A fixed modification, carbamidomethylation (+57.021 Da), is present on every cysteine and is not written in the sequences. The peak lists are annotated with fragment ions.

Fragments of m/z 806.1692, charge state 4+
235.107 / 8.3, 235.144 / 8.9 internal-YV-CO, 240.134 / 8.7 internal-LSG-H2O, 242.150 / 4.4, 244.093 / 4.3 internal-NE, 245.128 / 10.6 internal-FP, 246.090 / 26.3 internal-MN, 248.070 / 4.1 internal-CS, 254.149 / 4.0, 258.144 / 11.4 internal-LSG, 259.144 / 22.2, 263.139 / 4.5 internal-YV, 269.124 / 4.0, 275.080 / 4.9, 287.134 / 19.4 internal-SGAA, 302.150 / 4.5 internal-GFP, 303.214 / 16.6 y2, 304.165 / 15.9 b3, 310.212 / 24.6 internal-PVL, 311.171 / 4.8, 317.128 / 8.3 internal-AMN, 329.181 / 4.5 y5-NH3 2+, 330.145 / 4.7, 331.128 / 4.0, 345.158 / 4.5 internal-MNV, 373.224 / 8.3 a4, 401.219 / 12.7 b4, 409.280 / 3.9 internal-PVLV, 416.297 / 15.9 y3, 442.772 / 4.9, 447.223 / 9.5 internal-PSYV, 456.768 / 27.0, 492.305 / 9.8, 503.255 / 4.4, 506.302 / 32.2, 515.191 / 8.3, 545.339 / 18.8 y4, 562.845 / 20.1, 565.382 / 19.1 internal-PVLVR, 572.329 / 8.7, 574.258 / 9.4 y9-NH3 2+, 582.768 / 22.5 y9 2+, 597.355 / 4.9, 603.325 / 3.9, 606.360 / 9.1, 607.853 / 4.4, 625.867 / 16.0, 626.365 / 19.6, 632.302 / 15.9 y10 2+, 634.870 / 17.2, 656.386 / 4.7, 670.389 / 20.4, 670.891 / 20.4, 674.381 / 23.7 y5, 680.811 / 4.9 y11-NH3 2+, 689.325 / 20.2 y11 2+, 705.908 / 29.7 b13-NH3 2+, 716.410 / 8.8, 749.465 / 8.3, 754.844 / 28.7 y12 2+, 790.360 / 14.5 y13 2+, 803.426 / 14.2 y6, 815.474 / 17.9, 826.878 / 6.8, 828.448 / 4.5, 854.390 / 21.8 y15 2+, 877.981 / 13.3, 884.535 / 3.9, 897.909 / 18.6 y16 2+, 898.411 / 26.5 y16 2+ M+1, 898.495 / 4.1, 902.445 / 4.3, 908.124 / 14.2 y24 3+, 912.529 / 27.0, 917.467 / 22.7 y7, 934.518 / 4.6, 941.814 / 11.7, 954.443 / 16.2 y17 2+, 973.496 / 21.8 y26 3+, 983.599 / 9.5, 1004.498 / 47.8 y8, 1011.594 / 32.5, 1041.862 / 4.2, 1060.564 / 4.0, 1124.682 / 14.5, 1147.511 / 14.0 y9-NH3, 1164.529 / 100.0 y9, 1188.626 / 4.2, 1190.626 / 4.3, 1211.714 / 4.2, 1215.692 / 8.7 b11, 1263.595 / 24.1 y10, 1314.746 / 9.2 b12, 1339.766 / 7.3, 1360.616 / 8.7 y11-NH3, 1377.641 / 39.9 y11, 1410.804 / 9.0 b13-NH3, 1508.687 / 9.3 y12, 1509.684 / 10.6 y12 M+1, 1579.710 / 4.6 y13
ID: VGFPVLVRPSYVLSGAAMNVCSNEEELKR
Conf.: firm
Cleavages seen: 19 of 28 | Precursor neutral mass: 3220.648 Da | Order not fixed by the main ion series: V1-F3, L6-Y11, G15-A16, K28-R29

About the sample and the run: Proteolysis was carried out with trypsin. Instrument: Q Exactive, HCD.